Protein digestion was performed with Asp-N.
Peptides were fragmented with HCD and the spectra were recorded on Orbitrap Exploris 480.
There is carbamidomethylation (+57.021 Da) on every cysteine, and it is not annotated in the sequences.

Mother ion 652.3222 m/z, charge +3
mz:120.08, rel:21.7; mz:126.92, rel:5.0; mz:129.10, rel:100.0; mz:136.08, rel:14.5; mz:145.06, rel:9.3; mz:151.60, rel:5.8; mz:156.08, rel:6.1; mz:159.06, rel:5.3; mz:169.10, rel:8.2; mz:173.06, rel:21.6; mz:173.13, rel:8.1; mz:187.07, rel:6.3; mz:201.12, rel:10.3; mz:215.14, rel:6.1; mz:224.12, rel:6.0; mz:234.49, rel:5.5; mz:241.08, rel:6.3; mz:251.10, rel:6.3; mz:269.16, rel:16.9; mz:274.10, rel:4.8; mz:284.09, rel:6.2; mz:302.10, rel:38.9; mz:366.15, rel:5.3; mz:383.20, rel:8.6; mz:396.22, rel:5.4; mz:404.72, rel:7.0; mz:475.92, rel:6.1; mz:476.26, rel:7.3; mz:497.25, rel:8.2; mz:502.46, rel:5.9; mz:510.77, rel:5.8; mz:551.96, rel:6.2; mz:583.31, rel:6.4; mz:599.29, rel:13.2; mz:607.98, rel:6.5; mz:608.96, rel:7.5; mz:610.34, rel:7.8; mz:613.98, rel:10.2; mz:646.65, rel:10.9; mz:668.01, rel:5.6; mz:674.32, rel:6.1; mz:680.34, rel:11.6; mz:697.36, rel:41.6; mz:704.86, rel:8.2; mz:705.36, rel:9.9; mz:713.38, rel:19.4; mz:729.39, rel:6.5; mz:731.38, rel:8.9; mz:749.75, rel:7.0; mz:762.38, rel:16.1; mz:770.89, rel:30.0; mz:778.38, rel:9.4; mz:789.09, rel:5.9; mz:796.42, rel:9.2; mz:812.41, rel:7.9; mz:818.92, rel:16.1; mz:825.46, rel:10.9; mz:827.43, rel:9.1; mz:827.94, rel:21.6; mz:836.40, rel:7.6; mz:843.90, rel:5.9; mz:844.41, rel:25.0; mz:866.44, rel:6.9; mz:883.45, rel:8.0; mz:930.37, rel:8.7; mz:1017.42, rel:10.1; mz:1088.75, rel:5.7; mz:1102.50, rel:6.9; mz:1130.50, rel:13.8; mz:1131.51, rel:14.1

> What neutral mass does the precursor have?
1953.945 Da = 3 × (m/z − 1.00728).

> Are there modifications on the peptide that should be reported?
Negative.

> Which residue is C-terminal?
Leucine or isoleucine, i.e. L/I.

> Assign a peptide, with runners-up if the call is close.
  DGEIDERDSLKSLNNHL (prob. 0.99)

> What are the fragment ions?
145.06 is a(2), 173.06 is b(2), 173.13 is internal SL-CO, 187.07 is internal GE, 201.12 is internal SL, 269.16 is y(2), 274.10 is a(3), 284.09 is b(3)-H2O, 302.10 is b(3), 383.20 is y(3), 404.72 is y(7)-NH3^2+, 497.25 is y(4), 551.96 is y(14)^3+, 610.34 is y(5), 613.98 is y(16)^3+, 646.65 is precursor-NH3^3+, 680.34 is y(6)-NH3, 697.36 is y(6), 704.86 is y(12)-NH3^2+, 705.36 is y(12)-NH3^2+ M+1, 713.38 is y(12)^2+, 762.38 is y(13)-NH3^2+, 770.89 is y(13)^2+, 778.38 is b(14)-NH3^2+, 818.92 is y(14)-NH3^2+, 825.46 is y(7), 827.43 is y(14)^2+, 843.90 is b(15)^2+, 883.45 is y(15)-NH3^2+, 930.37 is b(8), 1017.42 is b(9), 1102.50 is a(10), 1130.50 is b(10), 1131.51 is b(10) M+1